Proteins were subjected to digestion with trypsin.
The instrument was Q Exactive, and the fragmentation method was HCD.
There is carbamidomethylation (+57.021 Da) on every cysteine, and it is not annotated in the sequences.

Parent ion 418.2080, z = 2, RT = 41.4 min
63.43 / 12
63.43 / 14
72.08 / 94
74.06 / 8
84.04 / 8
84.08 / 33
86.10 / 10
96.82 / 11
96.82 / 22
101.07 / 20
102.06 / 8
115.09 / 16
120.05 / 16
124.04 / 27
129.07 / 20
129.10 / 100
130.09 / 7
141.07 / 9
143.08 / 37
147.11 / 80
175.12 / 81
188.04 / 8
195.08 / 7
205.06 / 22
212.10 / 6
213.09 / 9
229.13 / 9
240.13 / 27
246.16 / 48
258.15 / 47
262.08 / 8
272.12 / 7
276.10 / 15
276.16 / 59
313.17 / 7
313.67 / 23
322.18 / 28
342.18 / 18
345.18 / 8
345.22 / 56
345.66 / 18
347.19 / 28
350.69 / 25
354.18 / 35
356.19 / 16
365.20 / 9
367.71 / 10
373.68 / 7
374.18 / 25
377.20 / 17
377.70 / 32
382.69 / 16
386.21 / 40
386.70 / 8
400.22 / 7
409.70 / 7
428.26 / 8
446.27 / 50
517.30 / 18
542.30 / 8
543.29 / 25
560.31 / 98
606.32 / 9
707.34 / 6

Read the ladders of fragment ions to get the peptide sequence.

The 2+ precursor ion, m/z 418.2080, has neutral mass 834.401 Da.

y ions read from the C-terminal end; the starting point is water plus a proton (19.018):
y1 175.12: +156.10 = R
y2 246.16: +71.04 = A
y3 345.22: +99.06 = V
y4 446.27: +101.05 = T
y5 560.31: +114.04 = N
Intact peptide (MH+) less the final y ion: 275.10 = a gap, perhaps M(+15.99) + Q

b series read N-terminus first; origin at a proton (1.007):
b ion 129.07: +128.06 = a gap, perhaps Q, or A + G
b ion 276.10: +147.03 = M(+15.99)

These steps get as far as <128.06>M(ox)NTVAR, leaving the gaps open.

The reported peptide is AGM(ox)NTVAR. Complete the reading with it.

AG accounts for the 128.06 gap (calc. 128.059).
The whole peptide comes to 834.402 Da, against 834.401 measured.

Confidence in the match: very strong, 99%
Fragment annotation: imm(V) at 72.08, imm(T) at 74.06, a2 at 101.07, b2 at 129.07, y1 at 175.12, internal-GM(ox) at 205.06, b3-CH4SO at 212.10, y2-NH3 at 229.13, y2 at 246.16, internal-M(ox)N at 262.08, b3 at 276.10, y6-CH4SO++ at 322.18, y3 at 345.22, y6-NH3++ at 345.66, y7-CH4SO++ at 350.69, y6++ at 354.18, y7-H2O++ at 373.68, y7-NH3++ at 374.18, y7++ at 382.69, precursor-CH4SO++ at 386.21, y4-H2O at 428.26, y4 at 446.27, y5-H2O at 542.30, y5-NH3 at 543.29, y5 at 560.31